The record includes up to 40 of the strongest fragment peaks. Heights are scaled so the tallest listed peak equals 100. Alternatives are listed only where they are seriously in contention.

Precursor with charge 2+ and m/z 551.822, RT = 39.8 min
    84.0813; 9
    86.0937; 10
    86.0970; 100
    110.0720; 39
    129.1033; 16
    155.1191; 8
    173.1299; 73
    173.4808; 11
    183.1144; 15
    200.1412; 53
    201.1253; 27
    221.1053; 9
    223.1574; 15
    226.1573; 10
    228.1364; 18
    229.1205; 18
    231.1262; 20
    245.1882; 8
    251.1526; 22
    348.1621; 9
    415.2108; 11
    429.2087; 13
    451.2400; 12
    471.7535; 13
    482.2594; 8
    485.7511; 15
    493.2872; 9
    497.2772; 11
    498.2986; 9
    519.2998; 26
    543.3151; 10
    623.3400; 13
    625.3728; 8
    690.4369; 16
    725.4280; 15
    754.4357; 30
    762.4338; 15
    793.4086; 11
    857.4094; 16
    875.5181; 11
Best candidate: NLLHKHIEV
P(correct): 99%
Modified residues: none; Molecular formula: C50H83N15O13; Calculated mass: 1101.6295 Da; Bond coverage: 5 of 8; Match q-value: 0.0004; Source protein: Actin-binding protein WASF1 (WASF1, Q92558); Taxon: Homo sapiens
Interpreted peaks:
mz,ion
86.0970,imm. L/I
200.1412,a2
110.0720,imm. H
251.1526,internal-LH
229.1205,y2-H2O
228.1364,b2
223.1574,internal-LH-CO
762.4338,y6
725.4280,b6-H2O
497.2772,y4
875.5181,y7
543.3151,parent-NH3++
84.0813,imm. K-NH3
493.2872,b8++
625.3728,y5

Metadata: Species sampled: Homo sapiens. Recorded for this sample: run type: fraction series; strain: SK-N-MC expressing HLA-A*02:01; material: cells; health: Ewing sarcoma; treatment: interferon gamma; dose: 100 IU/mL; time: 24 h; extract: HLA class I peptides (bb7.2 immunoprecipitation); fraction: 8. The spectra come from peptides that were not subjected to protease digestion. Instrument: Orbitrap Fusion (fragmentation by HCD).